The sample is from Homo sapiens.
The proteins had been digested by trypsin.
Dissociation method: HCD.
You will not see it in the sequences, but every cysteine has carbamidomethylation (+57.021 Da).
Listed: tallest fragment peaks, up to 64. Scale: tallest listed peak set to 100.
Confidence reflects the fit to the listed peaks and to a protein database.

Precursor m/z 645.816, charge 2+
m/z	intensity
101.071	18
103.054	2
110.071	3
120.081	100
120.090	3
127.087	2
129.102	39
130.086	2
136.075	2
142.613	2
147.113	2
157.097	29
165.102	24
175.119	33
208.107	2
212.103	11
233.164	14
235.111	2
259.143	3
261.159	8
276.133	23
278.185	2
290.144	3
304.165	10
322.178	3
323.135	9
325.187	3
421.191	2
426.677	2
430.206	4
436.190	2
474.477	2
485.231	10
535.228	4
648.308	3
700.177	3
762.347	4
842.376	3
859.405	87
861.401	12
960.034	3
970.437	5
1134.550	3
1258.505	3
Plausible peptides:
1) (+43.01)-LFQPNLNMDR, very high
Monoisotopic mass: 1289.6187 Da | Source protein: Branched-chain-amino-acid aminotransferase, cytosolic (BCAT1, P54687) | Organism: Homo sapiens | Precursor neutral mass: 1289.617 Da
Annotation:
ion	m/z
imm(Q)	101.071
imm(F)	120.081
a1	129.102
b1	157.097
y1	175.119
int. PN	212.103
int. FQ	276.133
y2	290.144
b2	304.165
int. PNL	325.187
y3	421.191
y7(2+)	430.206
y8-H2O(2+)	485.231
y4	535.228
y5	648.308
y6	762.347
y7-NH3	842.376
y7	859.405
y8-NH3	970.437
y9	1134.550